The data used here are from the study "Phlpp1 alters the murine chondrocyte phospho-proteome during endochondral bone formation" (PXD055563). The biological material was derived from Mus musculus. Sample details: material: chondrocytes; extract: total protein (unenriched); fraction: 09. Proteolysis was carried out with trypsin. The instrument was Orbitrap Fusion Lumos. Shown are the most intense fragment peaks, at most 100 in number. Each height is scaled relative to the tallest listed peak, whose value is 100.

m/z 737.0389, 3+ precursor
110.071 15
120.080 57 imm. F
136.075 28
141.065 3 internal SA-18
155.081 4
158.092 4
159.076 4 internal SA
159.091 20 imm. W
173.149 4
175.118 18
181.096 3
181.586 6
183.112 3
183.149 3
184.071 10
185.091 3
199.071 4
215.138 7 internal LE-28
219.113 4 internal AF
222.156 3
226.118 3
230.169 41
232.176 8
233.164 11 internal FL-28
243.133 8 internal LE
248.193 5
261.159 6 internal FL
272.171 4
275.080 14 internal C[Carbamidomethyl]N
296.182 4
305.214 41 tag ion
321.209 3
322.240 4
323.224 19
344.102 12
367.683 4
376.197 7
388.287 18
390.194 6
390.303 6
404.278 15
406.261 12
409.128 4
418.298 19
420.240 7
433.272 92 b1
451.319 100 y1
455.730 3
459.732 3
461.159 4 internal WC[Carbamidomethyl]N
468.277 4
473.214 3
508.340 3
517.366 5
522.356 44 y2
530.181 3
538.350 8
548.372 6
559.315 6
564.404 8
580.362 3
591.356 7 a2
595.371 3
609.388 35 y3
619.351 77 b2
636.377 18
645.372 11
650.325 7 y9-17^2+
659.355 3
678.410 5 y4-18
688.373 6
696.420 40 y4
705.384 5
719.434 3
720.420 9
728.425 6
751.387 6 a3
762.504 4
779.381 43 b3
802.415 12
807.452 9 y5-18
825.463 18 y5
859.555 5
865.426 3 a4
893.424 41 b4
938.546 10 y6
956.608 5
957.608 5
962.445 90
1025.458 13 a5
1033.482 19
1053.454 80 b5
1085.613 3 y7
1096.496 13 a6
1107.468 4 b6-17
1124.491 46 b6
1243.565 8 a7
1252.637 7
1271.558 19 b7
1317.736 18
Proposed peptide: [TMTpro]-QWC[Carbamidomethyl]NC[Carbamidomethyl]AFLESSAK[TMTpro] (almost certain, 99%)
Mods: a TMTpro tag on the N-terminus, carbamidomethylation on C3, carbamidomethylation on C5 and a TMTpro tag on K13